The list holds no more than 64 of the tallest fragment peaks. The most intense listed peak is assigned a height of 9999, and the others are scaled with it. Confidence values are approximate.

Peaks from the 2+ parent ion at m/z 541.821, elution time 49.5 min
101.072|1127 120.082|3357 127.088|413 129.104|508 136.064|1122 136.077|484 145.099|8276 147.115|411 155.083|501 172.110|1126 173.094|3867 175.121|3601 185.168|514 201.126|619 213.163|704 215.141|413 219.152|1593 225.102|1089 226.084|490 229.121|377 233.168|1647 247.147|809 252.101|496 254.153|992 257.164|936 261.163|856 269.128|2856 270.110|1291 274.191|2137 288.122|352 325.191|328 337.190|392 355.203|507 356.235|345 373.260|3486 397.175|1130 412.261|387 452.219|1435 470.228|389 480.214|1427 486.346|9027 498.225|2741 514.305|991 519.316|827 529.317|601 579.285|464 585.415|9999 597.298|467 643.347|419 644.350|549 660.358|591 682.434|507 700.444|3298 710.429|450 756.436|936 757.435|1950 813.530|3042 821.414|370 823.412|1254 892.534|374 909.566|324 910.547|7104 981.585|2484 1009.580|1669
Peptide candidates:
1) TAN[Ammonia-loss]IDVLVVR	probable, 90%
Formula: C48H83N13O15 | Calculated monoisotopic mass: 1081.6132 Da | Matched intensity: 67% | Backbone bonds with an ion: 9 of 9 | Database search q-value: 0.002 | Organism: Leuconostoc gelidum | Neutral mass: 1081.627 Da | Stretches of unproven order: none
Assignments:
585.415 → y(5)
486.346 → y(4)
145.099 → a(2)
910.547 → y(8)
173.094 → b(2)
175.121 → y(1)
373.260 → y(3)
700.444 → y(6)
813.530 → y(7)
498.225 → b(5)
981.585 → y(9)
274.191 → y(2)
480.214 → b(5)-H2O
270.110 → b(3)
397.175 → int AN[Ammonia-loss]ID
257.164 → y(2)-NH3
213.163 → int VL
201.126 → int ID-CO
185.168 → int VL-CO
682.434 → y(6)-H2O
155.083 → b(2)-H2O
252.101 → b(3)-H2O
597.298 → b(6)
579.285 → b(6)-H2O
470.228 → a(5)
229.121 → int ID
892.534 → y(8)-H2O
356.235 → y(3)-NH3

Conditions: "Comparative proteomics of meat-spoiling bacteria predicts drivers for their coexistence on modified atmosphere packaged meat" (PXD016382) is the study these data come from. Conditions of this sample: material: bacterial cells; medium: meat simulation medium; time: exponential growth phase. The proteins had been digested by trypsin. The instrument in this experiment was Q Exactive HF-X; ions were fragmented by HCD.